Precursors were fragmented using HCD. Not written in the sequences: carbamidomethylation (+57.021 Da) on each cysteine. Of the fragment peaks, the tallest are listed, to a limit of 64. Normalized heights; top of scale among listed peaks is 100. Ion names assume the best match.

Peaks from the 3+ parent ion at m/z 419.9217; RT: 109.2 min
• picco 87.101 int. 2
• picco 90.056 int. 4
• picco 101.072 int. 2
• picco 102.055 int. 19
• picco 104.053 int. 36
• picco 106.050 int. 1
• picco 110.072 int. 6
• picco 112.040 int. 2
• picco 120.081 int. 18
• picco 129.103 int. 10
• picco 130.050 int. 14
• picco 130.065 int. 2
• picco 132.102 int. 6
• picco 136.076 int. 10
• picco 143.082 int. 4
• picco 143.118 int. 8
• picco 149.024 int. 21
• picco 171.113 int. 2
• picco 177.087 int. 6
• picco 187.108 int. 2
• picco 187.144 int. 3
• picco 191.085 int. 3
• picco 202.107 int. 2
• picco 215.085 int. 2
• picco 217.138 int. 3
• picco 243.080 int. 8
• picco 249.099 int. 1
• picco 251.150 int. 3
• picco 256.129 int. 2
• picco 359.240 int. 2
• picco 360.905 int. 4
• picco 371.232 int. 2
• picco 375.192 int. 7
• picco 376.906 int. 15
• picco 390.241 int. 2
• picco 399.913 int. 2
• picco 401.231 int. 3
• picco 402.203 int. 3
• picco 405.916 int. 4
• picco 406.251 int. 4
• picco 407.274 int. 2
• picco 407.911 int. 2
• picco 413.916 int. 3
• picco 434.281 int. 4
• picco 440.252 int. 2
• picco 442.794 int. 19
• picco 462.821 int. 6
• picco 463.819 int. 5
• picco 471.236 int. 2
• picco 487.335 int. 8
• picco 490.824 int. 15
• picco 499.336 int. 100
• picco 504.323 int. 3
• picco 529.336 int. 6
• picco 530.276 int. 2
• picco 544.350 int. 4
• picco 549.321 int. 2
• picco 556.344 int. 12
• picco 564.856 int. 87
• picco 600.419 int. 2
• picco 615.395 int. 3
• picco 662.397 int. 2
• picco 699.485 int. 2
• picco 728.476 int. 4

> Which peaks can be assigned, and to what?
90.056	y1 +A
359.240	y3 +RL
487.335	y4 +K
615.395	y5 +Q
728.476	y6 +L
442.794	y7^2 +R
499.336	y8^2 +L
564.856	y9^2 +M
376.906	y9^3
130.050	b1 +(+42.01)-S
530.276	b4 +MLR
434.281	y7-NH3^2
490.824	y8-NH3^2
556.344	y9-NH3^2
243.080	b2-H2O
102.055	a1
413.916	p-H2O^3
401.231	MLR internal
101.072	Q immonium
104.053	M immonium

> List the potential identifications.
(+42.01)-SMLRLQKRLA
Conf.: 99%